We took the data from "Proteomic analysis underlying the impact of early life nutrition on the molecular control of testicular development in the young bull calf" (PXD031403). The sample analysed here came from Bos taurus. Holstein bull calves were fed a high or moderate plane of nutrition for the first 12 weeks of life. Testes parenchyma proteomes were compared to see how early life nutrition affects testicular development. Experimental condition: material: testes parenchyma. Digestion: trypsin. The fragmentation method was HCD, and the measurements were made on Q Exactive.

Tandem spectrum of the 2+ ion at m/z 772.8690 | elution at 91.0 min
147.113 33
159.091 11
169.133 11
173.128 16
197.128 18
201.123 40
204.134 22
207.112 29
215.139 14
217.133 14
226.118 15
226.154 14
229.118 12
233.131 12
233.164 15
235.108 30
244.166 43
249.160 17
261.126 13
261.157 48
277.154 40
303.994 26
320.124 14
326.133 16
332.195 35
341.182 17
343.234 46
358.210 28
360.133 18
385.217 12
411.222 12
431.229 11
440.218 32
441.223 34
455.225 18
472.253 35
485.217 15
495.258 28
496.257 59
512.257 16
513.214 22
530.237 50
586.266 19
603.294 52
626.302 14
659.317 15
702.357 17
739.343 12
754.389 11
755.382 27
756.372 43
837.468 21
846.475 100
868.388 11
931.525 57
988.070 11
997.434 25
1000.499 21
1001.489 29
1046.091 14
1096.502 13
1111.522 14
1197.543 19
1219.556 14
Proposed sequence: SFLTVEDC[+57.0215]FELGK (good, 90%)
Calculated mass: 1543.7228 Da | Error: +0.4 ppm | Share of listed intensity explained: 12% | Backbone bonds with an ion: 7 of 12 | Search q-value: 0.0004 | Source protein: Prolyl 4-hydroxylase subunit alpha-1 (P4HA1, Q1RMU3) | Location: 160-172 | Protein's organism: Bos taurus | Order not fixed by the main ion series: S1-F2, D7-L11
Explained peaks: {"y1": 147.11, "y2": 204.13, "a2": 207.11, "b2": 235.11, "b4-H2O": 431.23, "y7": 868.39, "y8": 997.43, "y9": 1096.50, "y10": 1197.54}